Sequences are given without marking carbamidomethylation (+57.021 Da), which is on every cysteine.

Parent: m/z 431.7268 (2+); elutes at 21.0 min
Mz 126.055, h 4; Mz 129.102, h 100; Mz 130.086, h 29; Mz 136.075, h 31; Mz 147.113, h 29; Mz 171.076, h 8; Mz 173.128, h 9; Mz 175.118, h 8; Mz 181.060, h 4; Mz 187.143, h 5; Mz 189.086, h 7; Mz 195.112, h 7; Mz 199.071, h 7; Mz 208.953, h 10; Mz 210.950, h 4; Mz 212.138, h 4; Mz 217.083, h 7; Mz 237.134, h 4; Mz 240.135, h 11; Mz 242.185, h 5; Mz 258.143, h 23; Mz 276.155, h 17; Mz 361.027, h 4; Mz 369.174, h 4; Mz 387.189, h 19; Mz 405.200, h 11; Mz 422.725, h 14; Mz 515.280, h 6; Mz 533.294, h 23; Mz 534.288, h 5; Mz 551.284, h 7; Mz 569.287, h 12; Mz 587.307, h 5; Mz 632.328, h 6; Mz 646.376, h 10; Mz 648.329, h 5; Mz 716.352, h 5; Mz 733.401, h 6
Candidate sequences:
1. ESIKEEK [99%]
Mods: none | Chemical formula: C36H63N9O15 | Matched intensity: 71% | Organism: Rattus norvegicus | Observed mass: 861.439 Da | Residues whose order the peaks leave open: none
Identified fragments:
Mz 126.055, h 4, id unassigned; Mz 129.102, h 100, id y1-H2O; Mz 130.086, h 29, id y1-NH3; Mz 136.075, h 31, id unassigned; Mz 147.113, h 29, id y1; Mz 171.076, h 8, id unassigned; Mz 173.128, h 9, id unassigned; Mz 175.118, h 8, id unassigned; Mz 181.060, h 4, id unassigned; Mz 187.143, h 5, id unassigned; Mz 189.086, h 7, id a2; Mz 195.112, h 7, id unassigned; Mz 199.071, h 7, id b2-H2O; Mz 208.953, h 10, id unassigned; Mz 210.950, h 4, id unassigned; Mz 212.138, h 4, id unassigned; Mz 217.083, h 7, id b2; Mz 237.134, h 4, id unassigned; Mz 240.135, h 11, id unassigned; Mz 242.185, h 5, id int IK; Mz 258.143, h 23, id y2-H2O; Mz 276.155, h 17, id y2; Mz 361.027, h 4, id unassigned; Mz 369.174, h 4, id unassigned; Mz 387.189, h 19, id y3-H2O; Mz 405.200, h 11, id y3; Mz 422.725, h 14, id precursor-H2O 2+; Mz 515.280, h 6, id y4-H2O; Mz 533.294, h 23, id y4; Mz 534.288, h 5, id unassigned; Mz 551.284, h 7, id unassigned; Mz 569.287, h 12, id b5-H2O; Mz 587.307, h 5, id b5; Mz 632.328, h 6, id unassigned; Mz 646.376, h 10, id y5; Mz 648.329, h 5, id unassigned; Mz 716.352, h 5, id b6; Mz 733.401, h 6, id y6

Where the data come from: Taxonomy: Rattus norvegicus. Protein digestion was performed with trypsin. Data were collected on Q Exactive.